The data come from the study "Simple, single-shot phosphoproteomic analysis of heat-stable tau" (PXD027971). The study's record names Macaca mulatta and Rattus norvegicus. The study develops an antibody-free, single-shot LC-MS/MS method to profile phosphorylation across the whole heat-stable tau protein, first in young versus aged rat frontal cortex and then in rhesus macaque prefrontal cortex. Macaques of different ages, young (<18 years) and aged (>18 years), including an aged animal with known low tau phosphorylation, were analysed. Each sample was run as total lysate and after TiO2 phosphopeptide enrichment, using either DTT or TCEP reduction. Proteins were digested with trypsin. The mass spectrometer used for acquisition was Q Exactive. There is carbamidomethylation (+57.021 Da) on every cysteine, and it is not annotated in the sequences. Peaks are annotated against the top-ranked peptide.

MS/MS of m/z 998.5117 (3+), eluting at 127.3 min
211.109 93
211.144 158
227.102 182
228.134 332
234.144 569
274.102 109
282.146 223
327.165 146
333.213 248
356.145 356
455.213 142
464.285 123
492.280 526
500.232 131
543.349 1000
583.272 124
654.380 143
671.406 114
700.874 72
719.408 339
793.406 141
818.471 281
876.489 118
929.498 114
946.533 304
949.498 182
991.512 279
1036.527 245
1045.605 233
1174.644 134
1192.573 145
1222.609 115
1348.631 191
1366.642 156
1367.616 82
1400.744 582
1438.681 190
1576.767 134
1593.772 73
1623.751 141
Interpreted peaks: 211.109 [b2-NH3]; 211.144 [internal PL]; 227.102 [internal PE]; 228.134 [b2]; 234.144 [y2]; 282.146 [internal PPS]; 333.213 [y3]; 356.145 [internal PEE]; 455.213 [internal PEEV]; 492.280 [internal PPSPL]; 500.232 [internal PSSID]; 543.349 [y5]; 583.272 [internal PEEVQ]; 654.380 [y6-NH3]; 671.406 [y6]; 700.874 [y12²⁺]; 719.408 [b7]; 818.471 [y7]; 946.533 [y8]; 1045.605 [y9]; 1174.644 [y10]; 1400.744 [y12]; 1593.772 [b16]
Putative peptide: VQPPSPLPSSIDSNSSPEEVQFQPIVSK (fairly confident, 90%)
Modified residues: none
Calculated monoisotopic mass: 2992.5029 Da
Error: +3.4 ppm
Explained intensity: 71%
Precursor neutral mass: 2992.513 Da
Order taken from the database: V1-Q2, P3-L7, P8-S16, P17-E18, P24-I25, S27-K28
Likely interfering peptide: ESGVGQTDWSGVEAGEFLK (2+), giving 274.102 [b3]; 793.406 [y7]; 949.498 [y9]; 1036.527 [y10]; 1222.609 [y11]; 1438.681 [y13]